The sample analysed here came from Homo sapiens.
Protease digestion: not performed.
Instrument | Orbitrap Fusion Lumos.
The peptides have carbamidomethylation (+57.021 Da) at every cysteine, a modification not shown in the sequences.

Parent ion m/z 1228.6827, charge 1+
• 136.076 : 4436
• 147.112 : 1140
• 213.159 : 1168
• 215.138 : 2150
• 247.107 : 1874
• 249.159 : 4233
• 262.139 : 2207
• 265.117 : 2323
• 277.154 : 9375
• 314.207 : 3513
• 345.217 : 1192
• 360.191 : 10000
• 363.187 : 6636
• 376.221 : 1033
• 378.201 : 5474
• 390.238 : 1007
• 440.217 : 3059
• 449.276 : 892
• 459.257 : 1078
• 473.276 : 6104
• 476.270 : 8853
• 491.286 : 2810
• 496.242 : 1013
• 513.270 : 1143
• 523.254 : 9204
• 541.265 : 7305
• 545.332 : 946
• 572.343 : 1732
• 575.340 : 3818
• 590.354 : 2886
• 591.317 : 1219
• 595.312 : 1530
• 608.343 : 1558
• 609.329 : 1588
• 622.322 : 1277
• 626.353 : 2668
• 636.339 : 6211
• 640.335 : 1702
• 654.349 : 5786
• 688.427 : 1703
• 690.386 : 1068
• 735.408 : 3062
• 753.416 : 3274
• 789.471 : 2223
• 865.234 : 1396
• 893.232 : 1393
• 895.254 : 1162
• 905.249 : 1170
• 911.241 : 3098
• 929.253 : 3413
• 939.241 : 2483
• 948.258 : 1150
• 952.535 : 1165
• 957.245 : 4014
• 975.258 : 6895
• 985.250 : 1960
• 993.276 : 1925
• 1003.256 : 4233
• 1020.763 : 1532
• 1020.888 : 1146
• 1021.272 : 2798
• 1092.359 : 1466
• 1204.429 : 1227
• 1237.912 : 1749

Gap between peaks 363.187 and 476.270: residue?
The peaks are 113.083 apart, matching leucine or isoleucine (L/I) with residue mass 113.084.

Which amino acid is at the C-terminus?
It is lysine (K).

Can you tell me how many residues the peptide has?
10 residues.

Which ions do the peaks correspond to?
136.076 (imm. Y), 147.112 (y1), 249.159 (a2), 262.139 (y2), 277.154 (b2), 314.207 (TLV internal), 360.191 (LYT-18 internal), 363.187 (y3), 378.201 (LYT internal), 440.217 (b3), 476.270 (y4), 491.286 (LYTL internal), 513.270 (a4), 541.265 (b4), 575.340 (y5), 626.353 (a5), 636.339 (b5-18), 654.349 (b5), 688.427 (y6), 735.408 (b6-18), 753.416 (b6), 789.471 (y7), 952.535 (y8)

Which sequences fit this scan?
YLYTLVITDK
Estimated confidence: 99%
Also possible: none in contention

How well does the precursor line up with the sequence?
The m/z calculates to 1228.6824, so the error is +0.3 ppm.

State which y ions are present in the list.
y1, y2, y3, y4, y5, y6, y7 and y8.

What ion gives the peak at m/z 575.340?
The ion at m/z 575.340 is y5, corresponding to the last 5 residues (VITDK), charge 1+.

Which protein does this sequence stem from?
Large ribosomal subunit protein eL38 (RPL38, P63173), residues 41 to 50.